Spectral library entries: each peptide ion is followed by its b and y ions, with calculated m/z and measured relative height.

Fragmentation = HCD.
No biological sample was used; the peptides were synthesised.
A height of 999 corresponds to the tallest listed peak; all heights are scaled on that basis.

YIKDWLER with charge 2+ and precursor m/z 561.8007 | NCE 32
175.119 130 y1
277.155 90 b2
304.162 40 y2
417.246 70 y3
423.727 569 y6^2
480.269 140 y7^2
520.277 50 b4
603.325 420 y4
718.352 649 y5
846.447 999 y6
959.531 90 y7

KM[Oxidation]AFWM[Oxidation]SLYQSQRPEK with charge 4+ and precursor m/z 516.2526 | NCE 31
147.113 180 y1
276.138 20 b2
340.665 130 b5^2
347.175 60 b3
372.704 40 y6^2
373.208 150 y3
414.183 70 b6^2
436.733 180 y7^2
457.699 30 b7^2
494.243 320 b4
518.265 999 y8^2
523.589 20 y12^3
529.309 70 y4
574.807 250 y9^2
618.323 909 y10^2
657.368 90 y5
680.323 360 b5
691.840 210 y11^2
703.318 70 b11^2
744.400 519 y6
784.880 20 y12^2
827.358 30 b6
872.458 230 y7
914.390 60 b7
1035.522 160 y8

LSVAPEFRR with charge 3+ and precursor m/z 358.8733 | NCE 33
175.119 490 y1
201.123 100 b2
239.648 220 y3^2
304.169 40 y4^2
331.220 20 y2
352.696 999 y5^2
388.214 689 y6^2
437.748 240 y7^2
478.288 110 y3
481.264 569 y8^2
607.331 60 y4
704.384 300 y5
775.421 140 y6

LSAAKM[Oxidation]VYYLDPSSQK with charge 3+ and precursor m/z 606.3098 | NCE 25
201.123 130 b2
273.648 190 y5^2
331.161 70 y6^2
343.198 30 b4
359.202 70 b7^2
362.203 30 y3
387.703 40 y7^2
440.733 140 b8^2
449.235 30 y4
469.235 90 y8^2
471.293 20 b5
522.265 200 b9^2
546.288 999 y5
550.767 20 y9^2
578.807 70 b10^2
600.301 50 y10^2
618.328 50 b6
636.321 110 b11^2
661.315 699 y6
717.396 370 b7
737.866 40 y12^2
773.385 60 y13^2
774.399 569 y7
808.903 370 y14^2
852.419 310 y15^2
880.460 410 b8
937.463 500 y8
1043.523 290 b9
1100.526 60 y9
1156.607 10 b10
1199.594 10 y10
1271.634 40 b11

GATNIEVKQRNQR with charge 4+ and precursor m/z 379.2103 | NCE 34
129.066 240 b2
175.119 120 y1
287.164 20 y4^2
303.178 40 y2
310.186 50 y7^3
351.194 170 y5^2
390.895 50 y9^3
407.227 40 b8^2
415.241 330 y6^2
417.220 60 y3
428.909 20 y10^3
462.592 20 y11^3
464.775 559 y7^2
529.297 999 y8^2
573.322 10 y4
585.839 619 y9^2
642.860 210 y10^2
685.352 20 b7
813.446 10 b8

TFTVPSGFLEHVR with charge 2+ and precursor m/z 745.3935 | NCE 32
175.119 20 y1
249.123 180 b2
350.171 180 b3
411.246 40 y3
472.751 10 y8^2
521.277 220 y9^2
540.289 20 y4
570.812 20 y10^2
653.373 20 y5
800.441 20 y6
857.463 50 y7
944.495 70 y8
1041.548 999 y9
1140.616 50 y10
1241.664 80 y11

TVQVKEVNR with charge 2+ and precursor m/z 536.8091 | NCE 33
175.119 250 y1
201.123 380 b2
329.182 460 b3
388.230 170 y3
436.751 310 y7^2
486.285 160 y8^2
517.273 370 y4
645.368 829 y5
744.436 779 y6
872.495 999 y7

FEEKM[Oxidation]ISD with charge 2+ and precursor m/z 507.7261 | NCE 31
134.045 340 y1
221.077 929 y2
277.118 999 b2
341.149 60 b5^2
397.691 80 b6^2
406.161 90 b3
441.207 290 b7^2
481.196 110 y4
534.256 210 b4
609.291 280 y5
681.291 370 b5
738.334 699 y6
794.375 350 b6
867.376 340 y7

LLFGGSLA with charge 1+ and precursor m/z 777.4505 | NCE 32
203.139 210 y2
227.175 999 b2
290.171 80 y3
374.244 160 b3
404.214 130 y5
431.265 150 b4
488.287 90 b5
551.282 490 y6
575.319 420 b6
664.366 60 y7
688.403 80 b7

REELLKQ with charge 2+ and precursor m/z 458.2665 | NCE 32
147.076 679 y1
275.171 230 y2
286.151 30 b2
415.194 240 b3
528.278 460 b4
641.362 999 b5
769.457 859 b6

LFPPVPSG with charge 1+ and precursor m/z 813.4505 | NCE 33
260.124 150 y3
261.160 50 b2
358.213 10 b3
359.193 20 y4
455.265 20 b4
456.245 30 y5
553.298 999 y6
554.334 50 b5